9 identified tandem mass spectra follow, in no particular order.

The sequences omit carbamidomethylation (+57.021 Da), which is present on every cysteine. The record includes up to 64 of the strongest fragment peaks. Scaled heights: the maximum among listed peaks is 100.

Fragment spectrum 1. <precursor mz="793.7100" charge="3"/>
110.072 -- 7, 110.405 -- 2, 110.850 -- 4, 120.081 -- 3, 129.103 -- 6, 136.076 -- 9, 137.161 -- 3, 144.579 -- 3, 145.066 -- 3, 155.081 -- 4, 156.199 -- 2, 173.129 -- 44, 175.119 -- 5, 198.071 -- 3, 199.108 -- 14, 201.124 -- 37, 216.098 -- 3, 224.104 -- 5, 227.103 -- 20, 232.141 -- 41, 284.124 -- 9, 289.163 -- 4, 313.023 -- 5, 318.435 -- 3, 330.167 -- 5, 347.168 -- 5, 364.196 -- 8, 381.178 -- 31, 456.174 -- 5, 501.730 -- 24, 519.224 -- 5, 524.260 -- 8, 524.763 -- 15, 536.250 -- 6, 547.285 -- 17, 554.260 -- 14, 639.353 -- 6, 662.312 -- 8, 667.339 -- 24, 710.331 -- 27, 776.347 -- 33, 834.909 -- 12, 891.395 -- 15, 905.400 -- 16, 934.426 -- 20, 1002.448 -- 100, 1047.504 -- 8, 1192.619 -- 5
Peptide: SLEPPGEPGPSTNIPENDTVDGR isolated at M+1 [90%]
Modifications: none
Explained intensity: 71%
Precursor neutral mass: 2378.108 Da (M+1 peak)
Order not shown by the fragments: S1-L2, P4-E7, P8-I14, T19-V20
Identified fragments:
ion	m/z
internal PG	155.081
a2	173.129
y1	175.119
internal EP-CO	199.108
b2	201.124
internal TN	216.098
internal EP	227.103
y2	232.141
internal PGE	284.124
b3	330.167
y3	347.168
internal EPPG	381.178
internal PEND	456.174
y9^2+	501.730
y5	547.285
internal PGPSTN	554.260
y6	662.312
b7	710.331
y7	776.347
y8	905.400
y9	1002.448

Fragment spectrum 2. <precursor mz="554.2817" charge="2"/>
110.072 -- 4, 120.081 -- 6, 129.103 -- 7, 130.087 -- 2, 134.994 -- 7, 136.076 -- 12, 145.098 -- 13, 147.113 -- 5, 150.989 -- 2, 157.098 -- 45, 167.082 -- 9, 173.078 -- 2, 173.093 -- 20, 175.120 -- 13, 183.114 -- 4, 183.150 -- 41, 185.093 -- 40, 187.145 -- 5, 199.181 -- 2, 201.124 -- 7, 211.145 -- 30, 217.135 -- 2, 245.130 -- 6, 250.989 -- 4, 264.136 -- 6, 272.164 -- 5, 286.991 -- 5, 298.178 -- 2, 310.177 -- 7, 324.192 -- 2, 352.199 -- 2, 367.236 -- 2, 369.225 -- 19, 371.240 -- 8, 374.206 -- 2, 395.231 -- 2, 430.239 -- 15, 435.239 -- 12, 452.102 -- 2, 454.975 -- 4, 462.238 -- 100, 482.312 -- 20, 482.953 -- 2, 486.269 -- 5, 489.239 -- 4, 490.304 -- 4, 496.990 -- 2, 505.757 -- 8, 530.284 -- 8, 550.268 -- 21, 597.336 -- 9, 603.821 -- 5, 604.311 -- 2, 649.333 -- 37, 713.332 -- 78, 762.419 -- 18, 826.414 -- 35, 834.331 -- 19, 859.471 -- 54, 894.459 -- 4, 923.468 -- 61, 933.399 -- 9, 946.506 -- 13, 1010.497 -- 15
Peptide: PSPLYDM(+15.99)LR [99%]
Modifications: oxidation on M7
Explained intensity: 75%
Precursor neutral mass: 1106.549 Da
Order not shown by the fragments: M7-L8
Identified fragments:
ion	m/z
imm(Y)	136.076
a2	157.098
b2-H2O	167.082
y1	175.120
internal PL-CO	183.150
b2	185.093
internal PL	211.145
b3-H2O	264.136
internal SPL	298.178
a4	367.236
y3-CH4SO	371.240
internal PLY	374.206
b4	395.231
y7-CH4SO^2+	430.239
y3	435.239
y7^2+	462.238
y4-CH4SO	486.269
internal PLYD	489.239
y8^2+	505.757
y4	550.268
y5-CH4SO	649.333
y5	713.332
y6-CH4SO	762.419
y6	826.414
y7-CH4SO	859.471
y7	923.468
y8-CH4SO	946.506
y8	1010.497

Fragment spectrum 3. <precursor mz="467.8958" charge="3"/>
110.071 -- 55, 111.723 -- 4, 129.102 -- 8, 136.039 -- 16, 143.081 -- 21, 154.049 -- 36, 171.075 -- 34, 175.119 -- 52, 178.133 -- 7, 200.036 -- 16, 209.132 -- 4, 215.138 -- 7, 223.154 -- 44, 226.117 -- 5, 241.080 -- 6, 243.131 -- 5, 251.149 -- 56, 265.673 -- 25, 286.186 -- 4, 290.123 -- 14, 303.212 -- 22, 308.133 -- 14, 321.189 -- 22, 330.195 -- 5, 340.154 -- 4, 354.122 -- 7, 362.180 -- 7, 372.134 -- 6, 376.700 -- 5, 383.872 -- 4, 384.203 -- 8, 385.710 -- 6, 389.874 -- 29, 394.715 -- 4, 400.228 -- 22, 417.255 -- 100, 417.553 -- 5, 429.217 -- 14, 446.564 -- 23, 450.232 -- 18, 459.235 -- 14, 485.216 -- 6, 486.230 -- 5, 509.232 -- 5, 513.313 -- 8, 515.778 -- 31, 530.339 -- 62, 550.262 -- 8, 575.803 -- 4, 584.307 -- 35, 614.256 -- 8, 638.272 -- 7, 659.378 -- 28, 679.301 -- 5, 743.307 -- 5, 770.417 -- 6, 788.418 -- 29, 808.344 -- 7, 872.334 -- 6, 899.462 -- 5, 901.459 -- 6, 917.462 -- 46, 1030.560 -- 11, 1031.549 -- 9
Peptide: SM(+15.99)HLEEEINKR [99%]
Modifications: oxidation on M2
Explained intensity: 81%
Precursor neutral mass: 1400.666 Da
Order not shown by the fragments: S1-M2
Identified fragments:
ion	m/z
imm(H)	110.071
b2-CH4SO	171.075
y1	175.119
y3^2+	209.132
internal LE-CO	215.138
internal HL-CO	223.154
internal LE	243.131
internal HL	251.149
y4^2+	265.673
y2-NH3	286.186
y2	303.212
b3-CH4SO	308.133
y5-H2O^2+	321.189
y5^2+	330.195
b3-H2O	354.122
b3	372.134
y6-H2O^2+	385.710
y9^3+	389.874
y6^2+	394.715
y3-NH3	400.228
y3	417.255
prec-CH4SO^3+	446.564
y7-H2O^2+	450.232
y7^2+	459.235
b4	485.216
internal HLEE	509.232
y4-NH3	513.313
y8^2+	515.778
y4	530.339
b5-CH4SO	550.262
y9^2+	584.307
b5	614.256
y5	659.378
b6-CH4SO	679.301
b6	743.307
y6-H2O	770.417
y6	788.418
b7-CH4SO	808.344
b7	872.334
y7-H2O	899.462
y7	917.462
y8	1030.560

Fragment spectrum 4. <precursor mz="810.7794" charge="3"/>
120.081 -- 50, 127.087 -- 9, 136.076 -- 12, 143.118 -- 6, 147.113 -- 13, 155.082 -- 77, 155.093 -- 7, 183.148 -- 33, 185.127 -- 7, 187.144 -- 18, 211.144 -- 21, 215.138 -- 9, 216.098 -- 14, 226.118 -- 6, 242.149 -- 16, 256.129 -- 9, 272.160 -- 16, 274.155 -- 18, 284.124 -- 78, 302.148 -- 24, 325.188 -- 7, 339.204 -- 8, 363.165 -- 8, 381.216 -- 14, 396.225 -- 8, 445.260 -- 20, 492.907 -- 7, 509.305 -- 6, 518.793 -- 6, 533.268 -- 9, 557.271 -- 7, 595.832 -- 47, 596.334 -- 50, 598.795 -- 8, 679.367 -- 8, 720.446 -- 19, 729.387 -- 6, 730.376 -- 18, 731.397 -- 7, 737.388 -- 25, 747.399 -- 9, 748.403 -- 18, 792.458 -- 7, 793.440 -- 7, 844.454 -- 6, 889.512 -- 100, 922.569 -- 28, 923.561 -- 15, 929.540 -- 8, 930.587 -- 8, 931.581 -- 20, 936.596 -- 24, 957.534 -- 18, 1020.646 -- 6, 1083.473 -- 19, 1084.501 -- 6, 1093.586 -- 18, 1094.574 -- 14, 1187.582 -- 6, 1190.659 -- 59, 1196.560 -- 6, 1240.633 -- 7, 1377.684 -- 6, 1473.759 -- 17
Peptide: TLGITNFPIPGEPGFPLNAIYAK [99%]
Modifications: none
Explained intensity: 75%
Precursor neutral mass: 2429.316 Da
Order not shown by the fragments: T1-L2, I4-F7, P10-E12, N18-I20, Y21-A22
Identified fragments:
ion	m/z
imm(F)	120.081
internal PG-CO	127.087
imm(Y)	136.076
y1	147.113
internal PG	155.082
internal PI-CO	183.148
internal AI	185.127
a2	187.144
internal PI	211.144
b2	215.138
internal TN	216.098
b3	272.160
internal PGE	284.124
internal PGF	302.148
internal PLN	325.188
internal TNF	363.165
y3	381.216
internal PLNA	396.225
y8^2+	445.260
internal PLNAI	509.305
y9^2+	518.793
y11^2+	595.832
y11^2+ isotope	596.334
y6	679.367
b7-H2O	729.387
b7-NH3	730.376
y14^2+	737.388
b7	747.399
y7	792.458
b8	844.454
y8	889.512
a9	929.540
b9	957.534
y10	1093.586
b11-NH3	1094.574
y11	1190.659
b12	1240.633
b14-NH3	1377.684
y14	1473.759

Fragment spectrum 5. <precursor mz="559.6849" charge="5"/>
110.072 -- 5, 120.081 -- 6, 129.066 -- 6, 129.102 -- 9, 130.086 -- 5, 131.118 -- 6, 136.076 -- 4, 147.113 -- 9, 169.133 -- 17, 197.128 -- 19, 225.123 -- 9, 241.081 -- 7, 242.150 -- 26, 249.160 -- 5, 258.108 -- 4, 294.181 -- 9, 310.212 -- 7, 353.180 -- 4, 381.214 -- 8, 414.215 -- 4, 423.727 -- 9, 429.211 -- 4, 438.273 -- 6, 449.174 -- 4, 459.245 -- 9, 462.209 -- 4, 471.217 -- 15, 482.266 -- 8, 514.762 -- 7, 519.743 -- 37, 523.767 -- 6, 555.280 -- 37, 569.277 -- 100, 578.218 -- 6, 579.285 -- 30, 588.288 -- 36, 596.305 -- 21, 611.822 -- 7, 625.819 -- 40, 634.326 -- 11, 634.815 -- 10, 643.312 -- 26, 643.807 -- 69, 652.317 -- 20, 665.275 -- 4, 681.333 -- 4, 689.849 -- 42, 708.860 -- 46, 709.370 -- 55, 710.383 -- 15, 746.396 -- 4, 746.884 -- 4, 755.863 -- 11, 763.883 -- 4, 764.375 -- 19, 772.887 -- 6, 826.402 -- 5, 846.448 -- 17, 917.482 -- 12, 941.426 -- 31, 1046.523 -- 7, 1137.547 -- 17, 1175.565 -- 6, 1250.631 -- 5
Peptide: IYHQHFDPVIQLQEEAHLNTSFK [99%]
Modifications: none
Explained intensity: 76%
Precursor neutral mass: 2793.388 Da
Order not shown by the fragments: I1-H3, Q4-F6, H17-L18, N19-T20
Identified fragments:
ion	m/z
imm(H)	110.072
imm(F)	120.081
y1-H2O	129.102
y1-NH3	130.086
imm(Y)	136.076
y1	147.113
internal PV-CO	169.133
internal PV	197.128
internal IQ	242.150
a2	249.160
internal QE	258.108
y2	294.181
internal PVI	310.212
y3	381.214
b3	414.215
y7^2+	423.727
internal PVIQ	438.273
y8^2+	459.245
b7-H2O^2+	462.209
b7^2+	471.217
y9-H2O^2+	514.762
b8^2+	519.743
y9^2+	523.767
b9^2+	569.277
y10^2+	588.288
y5	596.305
b10^2+	625.819
y11-H2O^2+	643.312
y11-NH3^2+	643.807
y11^2+	652.317
b11-NH3^2+	681.333
b11^2+	689.849
y12^2+	708.860
b12^2+	746.396
y13-H2O^2+	763.883
y13-NH3^2+	764.375
y13^2+	772.887
b6	826.402
y7	846.448
y8	917.482
b7	941.426
y9	1046.523
b9	1137.547
y10	1175.565
b10	1250.631

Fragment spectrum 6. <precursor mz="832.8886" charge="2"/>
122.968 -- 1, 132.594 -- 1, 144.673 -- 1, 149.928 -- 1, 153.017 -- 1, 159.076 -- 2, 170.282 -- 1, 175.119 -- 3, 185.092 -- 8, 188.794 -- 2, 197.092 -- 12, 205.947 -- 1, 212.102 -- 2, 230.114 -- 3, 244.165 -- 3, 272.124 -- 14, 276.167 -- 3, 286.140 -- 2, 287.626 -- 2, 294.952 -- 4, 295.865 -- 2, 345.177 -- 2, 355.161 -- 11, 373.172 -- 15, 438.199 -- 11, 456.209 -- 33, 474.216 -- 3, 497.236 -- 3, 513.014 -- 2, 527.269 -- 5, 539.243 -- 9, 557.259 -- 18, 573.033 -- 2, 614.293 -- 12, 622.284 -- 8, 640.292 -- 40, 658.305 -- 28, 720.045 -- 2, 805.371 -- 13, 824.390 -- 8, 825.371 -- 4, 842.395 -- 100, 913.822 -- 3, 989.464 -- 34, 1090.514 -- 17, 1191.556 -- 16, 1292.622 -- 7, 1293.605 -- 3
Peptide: (+42.01)-TAGTTTTFPMSNHTR [99%]
Modifications: acetylation on the N-terminus
Explained intensity: 70%
Precursor neutral mass: 1663.763 Da
Order not shown by the fragments: T1-G3, P9-S11, N12-H13
Identified fragments:
ion	m/z
internal GT	159.076
y1	175.119
b2-H2O	197.092
internal AGT-H2O	212.102
internal AGT	230.114
b3	272.124
y2	276.167
a4	345.177
b4-H2O	355.161
b4	373.172
b5-H2O	456.209
b5	474.216
y4	527.269
b6-H2O	557.259
b7-H2O	658.305
b8-H2O	805.371
y7-NH3	825.371
y7	842.395
y8	989.464
y9	1090.514
y10	1191.556

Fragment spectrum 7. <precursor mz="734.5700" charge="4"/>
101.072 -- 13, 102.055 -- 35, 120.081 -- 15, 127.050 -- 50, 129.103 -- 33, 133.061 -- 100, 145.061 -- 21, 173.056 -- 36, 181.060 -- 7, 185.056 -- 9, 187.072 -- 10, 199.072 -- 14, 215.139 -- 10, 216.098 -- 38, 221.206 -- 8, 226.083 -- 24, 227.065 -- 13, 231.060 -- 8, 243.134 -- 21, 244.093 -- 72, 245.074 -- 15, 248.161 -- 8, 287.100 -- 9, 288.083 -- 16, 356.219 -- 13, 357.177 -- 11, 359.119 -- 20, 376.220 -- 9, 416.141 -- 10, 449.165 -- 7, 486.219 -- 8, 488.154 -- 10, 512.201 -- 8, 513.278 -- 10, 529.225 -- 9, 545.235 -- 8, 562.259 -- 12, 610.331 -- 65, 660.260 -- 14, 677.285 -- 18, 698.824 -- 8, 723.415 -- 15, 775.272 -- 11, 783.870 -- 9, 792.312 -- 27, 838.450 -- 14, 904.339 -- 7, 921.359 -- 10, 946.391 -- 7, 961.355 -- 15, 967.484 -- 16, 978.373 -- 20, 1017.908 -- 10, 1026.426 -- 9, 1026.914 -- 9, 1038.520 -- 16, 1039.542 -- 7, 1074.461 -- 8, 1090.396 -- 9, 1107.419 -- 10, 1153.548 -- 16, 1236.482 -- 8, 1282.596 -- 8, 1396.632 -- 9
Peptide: GDDQLELIKDDEKEAEEGEDDRDSAN [99%]
Modifications: none
Explained intensity: 41%
Precursor neutral mass: 2934.251 Da
Order not shown by the fragments: G1-D2, E6-I8, K9-E16, R22-A25
Identified fragments:
ion	m/z
imm(Q)	101.072
imm(E)	102.055
y1	133.061
a2	145.061
b2	173.056
y2-NH3	187.072
b3	288.083
internal LEL	356.219
internal DQL	357.177
b4	416.141
internal DQLE	486.219
b5-NH3	512.201
b5	529.225
y5-NH3	545.235
y5	562.259
y6-NH3	660.260
y6	677.285
y7	792.312
y8	921.359
y9-NH3	961.355
y9	978.373
y18-NH3^2+	1017.908
y18^2+	1026.426
y10-NH3	1090.396
y10	1107.419
Apparently also in the isolation window: NEDEFGLNEDAEDLPHQTK [z=3] - b2 244.093, y2 248.161, b3 359.119, y3 376.220, y4 513.278, y5 610.331, y6 723.415, y8 967.484, y9 1038.520, y10 1153.548, y11 1282.596, y12 1396.632

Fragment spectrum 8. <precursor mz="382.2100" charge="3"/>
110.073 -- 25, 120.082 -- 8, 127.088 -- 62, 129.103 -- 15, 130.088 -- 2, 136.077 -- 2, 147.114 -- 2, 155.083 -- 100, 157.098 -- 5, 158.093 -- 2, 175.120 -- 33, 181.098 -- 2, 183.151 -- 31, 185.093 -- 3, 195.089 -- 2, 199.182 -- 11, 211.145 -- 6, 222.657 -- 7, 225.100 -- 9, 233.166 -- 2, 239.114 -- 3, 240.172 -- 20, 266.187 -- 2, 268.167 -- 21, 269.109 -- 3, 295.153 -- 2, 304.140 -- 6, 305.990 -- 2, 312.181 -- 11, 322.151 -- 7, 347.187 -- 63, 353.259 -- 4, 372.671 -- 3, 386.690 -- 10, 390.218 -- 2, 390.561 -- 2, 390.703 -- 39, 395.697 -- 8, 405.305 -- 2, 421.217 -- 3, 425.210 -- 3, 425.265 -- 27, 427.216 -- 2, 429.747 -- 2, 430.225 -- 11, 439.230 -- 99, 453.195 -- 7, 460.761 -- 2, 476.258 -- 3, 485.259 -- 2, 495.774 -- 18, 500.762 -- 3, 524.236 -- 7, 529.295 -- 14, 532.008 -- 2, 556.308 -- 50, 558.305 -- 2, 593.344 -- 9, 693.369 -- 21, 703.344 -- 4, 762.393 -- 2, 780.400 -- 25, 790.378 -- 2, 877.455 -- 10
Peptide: GPIPSHMIHR [99%]
Modifications: none
Explained intensity: 83%
Precursor neutral mass: 1143.608 Da
Order not shown by the fragments: G1-P2
Identified fragments:
ion	m/z
imm(H)	110.073
a2	127.088
b2	155.083
internal PS-CO	157.098
y1-NH3	158.093
y1	175.120
internal PI-CO	183.151
internal PS	185.093
internal PI	211.145
internal SH	225.100
a3	240.172
b3	268.167
internal HM	269.109
y2-NH3	295.153
internal PSH-H2O	304.140
y2	312.181
internal PSH	322.151
y5^2+	347.187
y6^2+	390.703
y3	425.265
y7-H2O^2+	430.225
y7^2+	439.230
internal PSHM	453.195
y8^2+	495.774
y4	556.308
y5	693.369
internal PSHMIH	703.344
y6-H2O	762.393
y6	780.400
y7	877.455

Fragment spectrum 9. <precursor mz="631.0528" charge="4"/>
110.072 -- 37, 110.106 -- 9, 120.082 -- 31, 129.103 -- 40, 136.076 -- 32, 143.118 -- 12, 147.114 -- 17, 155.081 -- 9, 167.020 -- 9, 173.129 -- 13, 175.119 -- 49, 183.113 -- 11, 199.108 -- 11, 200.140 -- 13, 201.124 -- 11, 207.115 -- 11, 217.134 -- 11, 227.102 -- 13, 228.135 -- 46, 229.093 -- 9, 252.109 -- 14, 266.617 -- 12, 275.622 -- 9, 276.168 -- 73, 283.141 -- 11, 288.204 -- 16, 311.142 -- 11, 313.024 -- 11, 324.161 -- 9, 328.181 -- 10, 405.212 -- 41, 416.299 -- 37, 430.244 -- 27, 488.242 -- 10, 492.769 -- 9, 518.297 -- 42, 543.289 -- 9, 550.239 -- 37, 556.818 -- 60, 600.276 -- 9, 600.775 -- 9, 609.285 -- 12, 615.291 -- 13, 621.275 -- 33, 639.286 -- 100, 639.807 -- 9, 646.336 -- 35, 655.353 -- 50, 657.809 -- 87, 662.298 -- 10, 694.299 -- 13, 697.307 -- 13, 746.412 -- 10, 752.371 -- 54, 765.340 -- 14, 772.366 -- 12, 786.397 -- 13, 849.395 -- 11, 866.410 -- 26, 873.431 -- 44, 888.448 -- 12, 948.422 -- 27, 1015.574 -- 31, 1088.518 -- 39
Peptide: HNQSTAINLNNPESQSMHLETR [99%]
Modifications: none
Explained intensity: 59%
Precursor neutral mass: 2520.182 Da
Order not shown by the fragments: H1-N2, Q3-A6, L9-N11, S14-Q15
Identified fragments:
ion	m/z
imm(H)	110.072
y1	175.119
internal PE-CO	199.108
internal IN-CO	200.140
internal PE	227.102
internal IN	228.135
internal NN	229.093
b2	252.109
b5-H2O^2+	275.622
y2	276.168
b6-H2O^2+	311.142
y5^2+	328.181
y3	405.212
y4	518.297
b5-H2O	550.239
y10-H2O^2+	600.276
y10-NH3^2+	600.775
y10^2+	609.285
b6-H2O	621.275
b6	639.286
y5	655.353
y11^2+	657.809
b7	752.371
y6	786.397
b8-NH3	849.395
b8	866.410
y7	873.431
y9	1088.518

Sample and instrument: Origin (species): Homo sapiens. Fragmentation method: HCD.